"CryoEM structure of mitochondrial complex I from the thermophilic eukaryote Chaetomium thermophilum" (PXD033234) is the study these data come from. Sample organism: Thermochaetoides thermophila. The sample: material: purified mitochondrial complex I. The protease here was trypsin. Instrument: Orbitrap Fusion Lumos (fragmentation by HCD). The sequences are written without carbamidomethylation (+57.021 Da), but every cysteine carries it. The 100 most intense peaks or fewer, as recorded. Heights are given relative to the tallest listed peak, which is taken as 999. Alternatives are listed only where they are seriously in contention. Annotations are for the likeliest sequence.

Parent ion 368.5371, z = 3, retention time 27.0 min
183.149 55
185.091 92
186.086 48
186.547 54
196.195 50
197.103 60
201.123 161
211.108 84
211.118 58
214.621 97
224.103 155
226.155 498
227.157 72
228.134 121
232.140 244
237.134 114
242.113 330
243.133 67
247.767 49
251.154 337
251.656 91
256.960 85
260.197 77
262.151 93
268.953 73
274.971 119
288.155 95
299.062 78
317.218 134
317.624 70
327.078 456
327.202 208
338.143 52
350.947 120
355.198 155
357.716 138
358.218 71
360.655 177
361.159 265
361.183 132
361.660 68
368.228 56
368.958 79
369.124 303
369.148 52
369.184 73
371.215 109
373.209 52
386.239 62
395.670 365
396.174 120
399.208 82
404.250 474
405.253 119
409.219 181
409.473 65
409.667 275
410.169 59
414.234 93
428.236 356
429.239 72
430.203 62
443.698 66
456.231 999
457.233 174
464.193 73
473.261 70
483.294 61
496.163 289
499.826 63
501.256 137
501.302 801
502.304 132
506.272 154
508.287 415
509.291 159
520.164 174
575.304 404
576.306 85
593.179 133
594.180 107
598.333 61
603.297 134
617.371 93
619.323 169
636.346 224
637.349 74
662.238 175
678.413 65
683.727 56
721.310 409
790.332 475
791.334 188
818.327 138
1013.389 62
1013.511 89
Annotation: 186.086 = internal GGA, 197.103 = b2-NH3, 224.103 = internal PSG-H2O, 242.113 = internal PSG, 251.154 = y5++, 251.656 = y5++ isotope, 260.197 = y2, 317.218 = y3, 355.198 = internal PSGL, 371.215 = a5, 386.239 = y4-H2O, 399.208 = b5, 404.250 = y4, 405.253 = y4 isotope, 428.236 = a6, 429.239 = a6 isotope, 456.231 = b6, 457.233 = b6 isotope, 483.294 = y5-H2O, 501.302 = y5, 502.304 = y5 isotope, 575.304 = a7, 576.306 = a7 isotope, 603.297 = b7
Putative peptide: GRGGAGFPSGLK, probability 0.99
Formula: C48H78N16O14
Calculated monoisotopic mass: 1102.5883 Da
Share of listed intensity explained: 35%
Bonds covered: 6 of 11
Protein: NADH dehydrogenase [ubiquinone] flavoprotein 1, mitochondrial (CTHT_0040970, G0SA46)
Position in protein: 110-121
Organism: Chaetomium thermophilum
Observed mass: 1102.589 Da
Order not fixed by the main ion series: G1-A5, L11-K12